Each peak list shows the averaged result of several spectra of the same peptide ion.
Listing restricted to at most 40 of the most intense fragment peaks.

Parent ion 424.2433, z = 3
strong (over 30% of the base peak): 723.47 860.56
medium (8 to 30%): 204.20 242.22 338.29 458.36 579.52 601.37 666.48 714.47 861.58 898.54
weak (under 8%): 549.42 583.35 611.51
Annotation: 666.48 = y6 | 723.47 = y7 +G | 860.56 = y8 +H | 579.52 = y11 2+ +PSI | 242.22 = y2-H2O | 861.58 = y8 isotope
Likeliest peptide: IPSIHGFTTGLK [0.90]
Modifications: none; Formula: C59H95N15O16; Matched intensity: 71%; Order taken from the database: P2-I4, F7-K12

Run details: Organism(s): Zea mays. Tandem mass spectra were obtained by HCD. Fragment masses are of low resolution, good to about 0.5 m/z.